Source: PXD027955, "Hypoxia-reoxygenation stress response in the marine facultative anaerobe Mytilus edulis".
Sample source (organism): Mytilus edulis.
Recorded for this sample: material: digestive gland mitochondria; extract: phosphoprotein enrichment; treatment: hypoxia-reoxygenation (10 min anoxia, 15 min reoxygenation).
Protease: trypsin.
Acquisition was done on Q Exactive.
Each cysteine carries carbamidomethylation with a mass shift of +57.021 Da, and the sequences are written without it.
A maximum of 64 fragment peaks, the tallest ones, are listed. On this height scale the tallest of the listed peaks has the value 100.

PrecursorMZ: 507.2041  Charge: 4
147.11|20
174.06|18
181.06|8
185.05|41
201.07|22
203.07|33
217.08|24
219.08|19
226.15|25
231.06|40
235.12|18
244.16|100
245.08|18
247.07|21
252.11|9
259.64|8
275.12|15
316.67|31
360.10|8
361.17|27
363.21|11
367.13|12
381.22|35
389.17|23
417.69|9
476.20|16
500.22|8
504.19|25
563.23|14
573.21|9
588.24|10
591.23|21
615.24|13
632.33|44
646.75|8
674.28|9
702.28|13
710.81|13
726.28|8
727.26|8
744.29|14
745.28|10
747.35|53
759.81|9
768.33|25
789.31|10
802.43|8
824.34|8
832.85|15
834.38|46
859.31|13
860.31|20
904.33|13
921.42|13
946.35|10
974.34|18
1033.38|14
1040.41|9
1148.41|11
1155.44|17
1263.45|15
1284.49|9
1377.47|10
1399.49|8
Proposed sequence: MDDEDDRNNSSDGGHHPK (high, 99%)
Elemental formula: C77H116N28O35S | Monoisotopic mass: 2024.7879 Da | Explained intensity: 63% | Cleavages seen: 12 of 17 | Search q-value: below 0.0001 | Order not shown by the fragments: M1-D2, D6-N9
Peak labels: 147.11 (y1), 185.05 (internal SD-H2O), 203.07 (internal SD), 217.08 (internal DE-CO), 219.08 (a2), 226.15 (y2-H2O), 231.06 (internal DD), 235.12 (internal HP), 244.16 (y2), 245.08 (internal DE), 247.07 (b2), 252.11 (internal GGH), 259.64 (y4++), 275.12 (internal HH), 316.67 (y6++), 360.10 (internal DDE), 363.21 (y3-H2O), 367.13 (internal DGGH), 381.22 (y3), 389.17 (internal GGHH), 417.69 (y8++), 500.22 (internal DRNN), 632.33 (y6), 710.81 (y13++), 747.35 (y7), 759.81 (y14-NH3++), 768.33 (y14++), 824.34 (y15-NH3++), 832.85 (y15++), 834.38 (y8), 921.42 (y9)